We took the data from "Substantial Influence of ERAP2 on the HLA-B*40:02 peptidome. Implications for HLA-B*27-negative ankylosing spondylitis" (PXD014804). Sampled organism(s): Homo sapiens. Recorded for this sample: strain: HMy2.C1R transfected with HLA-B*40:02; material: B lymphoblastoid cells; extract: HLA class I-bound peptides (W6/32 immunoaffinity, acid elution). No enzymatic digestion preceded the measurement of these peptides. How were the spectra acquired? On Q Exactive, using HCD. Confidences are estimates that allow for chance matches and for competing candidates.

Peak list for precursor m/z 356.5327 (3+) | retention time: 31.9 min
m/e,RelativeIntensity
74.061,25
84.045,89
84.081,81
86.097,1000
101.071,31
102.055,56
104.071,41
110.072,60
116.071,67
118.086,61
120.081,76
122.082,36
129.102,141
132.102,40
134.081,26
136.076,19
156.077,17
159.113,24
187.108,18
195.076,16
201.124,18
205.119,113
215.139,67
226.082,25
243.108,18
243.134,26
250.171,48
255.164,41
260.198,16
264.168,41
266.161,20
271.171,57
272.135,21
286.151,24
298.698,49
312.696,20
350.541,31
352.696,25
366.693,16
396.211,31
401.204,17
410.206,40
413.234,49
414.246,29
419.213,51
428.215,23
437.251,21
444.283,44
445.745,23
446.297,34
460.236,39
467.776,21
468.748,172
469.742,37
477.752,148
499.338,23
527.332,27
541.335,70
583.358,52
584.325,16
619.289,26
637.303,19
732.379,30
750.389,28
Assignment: IENQHKISV [near certain]
Elemental formula: C46H78N14O15; Calculated mass: 1066.5771 Da; Error: -0.8 ppm; Matched intensity: 60%; Source protein: Abnormal spindle-like microcephaly-associated protein (ASPM, Q8IZT6); Precursor neutral mass: 1066.576 Da; Order not fixed by the main ion series: N3-Q4
Identified fragments:
84.045,imm E-H2O
84.081,imm K-NH3
86.097,imm L/I
101.071,imm Q
102.055,imm E
110.072,imm H
118.086,y1+
187.108,y2-H2O+
201.124,IS internal
205.119,y2+
215.139,a2+
243.108,NQ internal
243.134,b2+
266.161,HK internal
366.693,b6-H2O++
413.234,y7++
446.297,y4+
468.748,y8-H2O++
477.752,y8++
583.358,y5+
732.379,b6-H2O+
750.389,b6+